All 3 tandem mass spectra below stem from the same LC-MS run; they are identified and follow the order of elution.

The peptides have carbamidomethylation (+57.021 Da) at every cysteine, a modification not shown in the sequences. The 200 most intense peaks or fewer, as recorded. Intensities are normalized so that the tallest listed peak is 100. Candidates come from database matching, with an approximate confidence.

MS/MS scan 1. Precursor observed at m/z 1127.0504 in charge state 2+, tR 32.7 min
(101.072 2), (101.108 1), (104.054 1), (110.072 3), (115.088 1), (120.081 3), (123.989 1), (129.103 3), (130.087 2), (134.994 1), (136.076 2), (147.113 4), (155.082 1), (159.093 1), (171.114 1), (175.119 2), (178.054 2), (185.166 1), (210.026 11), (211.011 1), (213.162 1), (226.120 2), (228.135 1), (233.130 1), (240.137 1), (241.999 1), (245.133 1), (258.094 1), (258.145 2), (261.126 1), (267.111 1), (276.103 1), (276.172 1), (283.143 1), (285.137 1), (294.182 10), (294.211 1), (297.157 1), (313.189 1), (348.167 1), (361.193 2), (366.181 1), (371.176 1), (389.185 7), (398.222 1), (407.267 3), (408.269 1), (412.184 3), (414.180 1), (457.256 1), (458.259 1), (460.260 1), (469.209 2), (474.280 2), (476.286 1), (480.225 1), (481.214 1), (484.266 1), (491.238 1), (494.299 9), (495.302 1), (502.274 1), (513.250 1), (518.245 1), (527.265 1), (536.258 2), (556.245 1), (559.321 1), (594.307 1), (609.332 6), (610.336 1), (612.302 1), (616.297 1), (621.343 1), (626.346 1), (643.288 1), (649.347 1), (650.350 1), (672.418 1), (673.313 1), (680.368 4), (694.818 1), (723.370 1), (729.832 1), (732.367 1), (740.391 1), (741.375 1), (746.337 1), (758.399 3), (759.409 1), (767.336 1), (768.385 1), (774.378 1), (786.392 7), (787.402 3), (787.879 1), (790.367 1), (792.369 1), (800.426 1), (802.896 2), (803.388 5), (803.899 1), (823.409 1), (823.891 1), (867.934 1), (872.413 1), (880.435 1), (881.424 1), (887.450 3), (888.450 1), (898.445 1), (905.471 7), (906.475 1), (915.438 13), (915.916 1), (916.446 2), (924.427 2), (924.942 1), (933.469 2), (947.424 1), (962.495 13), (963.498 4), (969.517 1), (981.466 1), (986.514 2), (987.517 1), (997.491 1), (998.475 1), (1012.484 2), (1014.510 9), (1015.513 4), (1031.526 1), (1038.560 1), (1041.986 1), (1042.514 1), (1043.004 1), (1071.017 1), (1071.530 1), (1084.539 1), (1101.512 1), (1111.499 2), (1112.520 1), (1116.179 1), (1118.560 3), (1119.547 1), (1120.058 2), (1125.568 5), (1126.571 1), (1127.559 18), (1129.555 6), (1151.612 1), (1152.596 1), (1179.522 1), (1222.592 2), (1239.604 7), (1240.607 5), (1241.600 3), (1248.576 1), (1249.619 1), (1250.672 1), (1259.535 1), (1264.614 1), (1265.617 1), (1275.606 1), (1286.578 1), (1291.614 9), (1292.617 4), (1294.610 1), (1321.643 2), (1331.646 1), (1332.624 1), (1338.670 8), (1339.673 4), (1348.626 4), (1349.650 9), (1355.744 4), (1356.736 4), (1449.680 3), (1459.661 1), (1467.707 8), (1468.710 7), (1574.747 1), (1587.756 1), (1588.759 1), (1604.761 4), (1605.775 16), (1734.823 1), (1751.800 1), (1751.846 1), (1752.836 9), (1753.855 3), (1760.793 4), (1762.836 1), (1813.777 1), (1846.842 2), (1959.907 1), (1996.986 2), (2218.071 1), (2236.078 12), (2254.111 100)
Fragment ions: [(147.113, "y1 +K"), (294.182, "y2 +F"), (407.267, "y3 +L"), (494.299, "y4 +S"), (609.332, "y5 +D"), (680.368, "y6 +A"), (905.471, "y8 +PQ"), (962.495, "y9 +G"), (1239.604, "y11 +NY"), (1338.670, "y12 +V"), (1467.707, "y13 +E"), (1604.761, "y14 +H"), (802.896, "y14++"), (1751.846, "y15 +F"), (998.475, "y17++ +ML"), (171.114, "b2 +IG"), (258.145, "b3 +S"), (389.185, "b4 +M"), (502.274, "b5 +L"), (649.347, "b6 +F"), (786.392, "b7 +H"), (915.438, "b8 +E"), (1014.510, "b9 +V"), (1291.614, "b11 +NY"), (1348.626, "b12 +G"), (1846.842, "b17"), (1959.907, "b18 +L"), (129.103, "y1-H2O"), (130.087, "y1-NH3"), (276.172, "y2-H2O"), (476.286, "y4-H2O"), (887.450, "y8-H2O"), (1222.592, "y11-NH3"), (1321.643, "y12-NH3"), (1449.680, "y13-H2O"), (1587.756, "y14-NH3"), (1734.823, "y15-NH3"), (240.137, "b3-H2O"), (371.176, "b4-H2O"), (484.266, "b5-H2O"), (768.385, "b7-H2O"), (361.193, "a4"), (621.343, "a6"), (758.399, "a7"), (986.514, "a9"), (155.082, "internal GP"), (226.120, "internal PQ"), (245.133, "internal ML"), (267.111, "internal HE"), (276.103, "internal GSM"), (283.143, "internal GPQ"), (285.137, "internal FH"), (297.157, "internal PQA"), (398.222, "internal LFH"), (412.184, "internal PQAD"), (414.180, "internal FHE"), (513.250, "internal FHEV"), (527.265, "internal LFHE"), (612.302, "internal PQADSL"), (101.072, "immonium Q"), (101.108, "immonium K"), (104.054, "immonium M"), (110.072, "immonium H"), (120.081, "immonium F"), (136.076, "immonium Y"), (408.269, "y3 iso1"), (495.302, "y4 iso1"), (610.336, "y5 iso1"), (650.350, "b6 iso1"), (759.409, "a7 iso1"), (787.402, "b7 iso1"), (888.450, "y8-H2O iso1"), (906.475, "y8 iso1"), (916.446, "b8 iso1"), (963.498, "y9 iso1"), (987.517, "a9 iso1"), (1015.513, "b9 iso1"), (1240.607, "y11 iso1"), (1241.600, "y11 iso2"), (1292.617, "b11 iso1"), (1339.673, "y12 iso1"), (1468.710, "y13 iso1"), (1588.759, "y14-NH3 iso1")]
Suggested sequence: IGSMLFHEVNYGPQADSLFK
Conf.: 0.99

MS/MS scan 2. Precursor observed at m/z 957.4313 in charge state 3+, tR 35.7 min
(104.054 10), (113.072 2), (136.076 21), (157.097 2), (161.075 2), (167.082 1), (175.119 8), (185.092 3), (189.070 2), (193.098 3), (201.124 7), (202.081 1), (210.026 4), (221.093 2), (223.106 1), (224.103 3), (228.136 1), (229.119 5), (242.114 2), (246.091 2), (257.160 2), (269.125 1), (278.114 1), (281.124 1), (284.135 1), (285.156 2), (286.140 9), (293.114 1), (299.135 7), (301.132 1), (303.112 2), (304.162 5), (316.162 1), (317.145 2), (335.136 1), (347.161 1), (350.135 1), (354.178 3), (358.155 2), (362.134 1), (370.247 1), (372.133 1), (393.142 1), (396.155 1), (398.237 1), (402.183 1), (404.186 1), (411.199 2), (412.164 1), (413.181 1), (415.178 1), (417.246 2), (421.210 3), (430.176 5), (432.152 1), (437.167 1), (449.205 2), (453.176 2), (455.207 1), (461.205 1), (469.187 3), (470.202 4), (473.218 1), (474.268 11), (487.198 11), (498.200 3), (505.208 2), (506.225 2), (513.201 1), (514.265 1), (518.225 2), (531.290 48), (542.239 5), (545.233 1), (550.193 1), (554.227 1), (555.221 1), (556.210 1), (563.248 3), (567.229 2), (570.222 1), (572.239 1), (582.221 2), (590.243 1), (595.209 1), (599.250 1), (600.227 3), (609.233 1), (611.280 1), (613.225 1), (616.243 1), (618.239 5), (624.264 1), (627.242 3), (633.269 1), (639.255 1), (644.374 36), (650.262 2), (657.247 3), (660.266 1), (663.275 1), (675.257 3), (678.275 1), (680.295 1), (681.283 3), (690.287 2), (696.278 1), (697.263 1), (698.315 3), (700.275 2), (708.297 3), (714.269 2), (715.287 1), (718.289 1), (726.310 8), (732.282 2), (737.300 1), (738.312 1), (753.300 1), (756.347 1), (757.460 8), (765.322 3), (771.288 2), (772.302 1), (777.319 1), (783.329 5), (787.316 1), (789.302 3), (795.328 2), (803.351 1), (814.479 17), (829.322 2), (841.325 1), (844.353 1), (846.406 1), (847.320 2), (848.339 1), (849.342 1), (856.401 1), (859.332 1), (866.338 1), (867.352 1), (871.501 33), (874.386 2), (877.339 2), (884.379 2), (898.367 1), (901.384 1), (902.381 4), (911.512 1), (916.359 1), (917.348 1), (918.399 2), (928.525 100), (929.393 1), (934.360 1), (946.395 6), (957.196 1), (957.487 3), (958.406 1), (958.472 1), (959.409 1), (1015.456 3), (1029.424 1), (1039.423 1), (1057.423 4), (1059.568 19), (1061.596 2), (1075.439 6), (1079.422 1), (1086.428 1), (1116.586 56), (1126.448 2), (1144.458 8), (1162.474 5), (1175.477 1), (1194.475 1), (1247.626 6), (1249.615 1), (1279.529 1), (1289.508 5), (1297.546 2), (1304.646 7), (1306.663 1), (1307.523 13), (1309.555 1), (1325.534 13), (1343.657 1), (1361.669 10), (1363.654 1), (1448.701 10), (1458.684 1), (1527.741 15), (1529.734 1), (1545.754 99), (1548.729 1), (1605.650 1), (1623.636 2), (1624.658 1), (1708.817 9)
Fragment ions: [(175.119, "y1 +R"), (304.162, "y2 +E"), (417.246, "y3 +I"), (474.268, "y4 +G"), (531.290, "y5 +G"), (644.374, "y6 +L"), (757.460, "y7 +L"), (814.479, "y8 +G"), (871.501, "y9 +G"), (928.525, "y10 +G"), (1059.568, "y11 +M"), (1116.586, "y12 +G"), (1247.626, "y13 +M"), (1304.646, "y14 +G"), (1361.669, "y15 +G"), (1448.701, "y16 +S"), (1545.754, "y17 +P"), (1708.817, "y18 +Y"), (229.119, "b2 +DL"), (286.140, "b3 +G"), (449.205, "b4 +Y"), (506.225, "b5 +G"), (563.248, "b6 +G"), (726.310, "b7 +Y"), (783.329, "b8 +G"), (946.395, "b9 +Y"), (1075.439, "b10 +E"), (1162.474, "b11 +S"), (1325.534, "b12 +Y"), (514.265, "y5-NH3"), (1343.657, "y15-H2O"), (1527.741, "y17-H2O"), (846.406, "y18-NH3++"), (545.233, "b6-H2O"), (708.297, "b7-H2O"), (765.322, "b8-H2O"), (1057.423, "b10-H2O"), (1144.458, "b11-H2O"), (1307.523, "b12-H2O"), (1605.650, "b16-H2O"), (201.124, "a2"), (421.210, "a4"), (698.315, "a7"), (918.399, "a9"), (1297.546, "a12"), (157.097, "internal PS-CO"), (161.075, "internal GM-CO"), (167.082, "internal PS-H2O"), (185.092, "internal PS"), (189.070, "internal GM"), (193.098, "internal GY-CO"), (202.081, "internal SGG"), (221.093, "internal GY"), (224.103, "internal PSG-H2O"), (228.136, "internal GGL"), (242.114, "internal PSG"), (246.091, "internal GGM"), (278.114, "internal GYG"), (285.156, "internal GGGL"), (293.114, "internal YE"), (299.135, "internal PSGG"), (303.112, "internal GGMG"), (335.136, "internal GYGG"), (350.135, "internal GYE"), (430.176, "internal PSGGM"), (437.167, "internal GYES"), (487.198, "internal PSGGMG"), (513.201, "internal YGYE"), (104.054, "immonium M"), (136.076, "immonium Y")]
Suggested sequence: DLGYGGYGYESYPSGGMGMGGGLLGGIER
Conf.: 0.99

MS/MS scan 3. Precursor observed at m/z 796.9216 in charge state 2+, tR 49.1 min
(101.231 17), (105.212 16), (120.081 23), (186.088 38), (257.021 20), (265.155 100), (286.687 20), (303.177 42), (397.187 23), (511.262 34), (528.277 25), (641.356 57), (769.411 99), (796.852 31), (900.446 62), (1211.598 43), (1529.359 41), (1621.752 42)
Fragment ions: [(265.155, "y2 +VF"), (186.088, "b2 +NA"), (528.277, "b5 +TQL"), (641.356, "b6 +L"), (769.411, "b8 +GA"), (900.446, "b9 +M"), (397.187, "b4-H2O"), (1211.598, "b12-H2O"), (120.081, "immonium F")]
Suggested sequence: NATQLLGAMLDTVVF
Conf.: 0.90

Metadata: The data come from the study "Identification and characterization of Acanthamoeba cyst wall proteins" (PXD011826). Material from Acanthamoeba castellanii str. Neff was analysed. Proteins were proteolysed with trypsin.